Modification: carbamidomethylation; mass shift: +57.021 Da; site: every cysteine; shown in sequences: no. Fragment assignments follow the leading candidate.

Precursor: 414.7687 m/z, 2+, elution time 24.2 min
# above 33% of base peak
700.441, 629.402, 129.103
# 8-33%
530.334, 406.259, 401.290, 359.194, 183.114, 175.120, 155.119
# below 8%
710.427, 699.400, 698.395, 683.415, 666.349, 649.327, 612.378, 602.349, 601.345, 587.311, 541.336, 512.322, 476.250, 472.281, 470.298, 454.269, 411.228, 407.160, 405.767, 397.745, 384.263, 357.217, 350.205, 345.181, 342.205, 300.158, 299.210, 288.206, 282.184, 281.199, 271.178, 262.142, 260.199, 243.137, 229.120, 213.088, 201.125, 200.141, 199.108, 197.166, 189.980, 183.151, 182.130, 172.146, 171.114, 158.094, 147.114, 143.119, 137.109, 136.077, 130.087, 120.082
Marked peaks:
175.120 → y1 +R
288.206 → y2 +L
401.290 → y3 +I
530.334 → y4 +E
629.402 → y5 +V
700.441 → y6 +A
200.141 → b2 +KA
299.210 → b3 +V
541.336 → b5 +EI
158.094 → y1-NH3
271.178 → y2-NH3
384.263 → y3-NH3
512.322 → y4-H2O
612.378 → y5-NH3
683.415 → y6-NH3
182.130 → b2-H2O
183.114 → b2-NH3
281.199 → b3-H2O
282.184 → b3-NH3
411.228 → b4-NH3
172.146 → a2
405.767 → precursor-H2O²⁺
406.259 → precursor-NH3²⁺
143.119 → int(AV-CO)
171.114 → int(AV)
201.125 → int(VE-CO)
229.120 → int(VE)
243.137 → int(EI)
300.158 → int(AVE)
342.205 → int(VEI)
Leading candidate: KAVEILR
P(correct): 99%
Molecular formula: C37H69N11O10
Error: -0.0 ppm
Share of listed intensity explained: 66%
Measured neutral mass: 827.523 Da

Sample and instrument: The digest was prepared with trypsin. Acquired on Orbitrap Exploris 480 with HCD.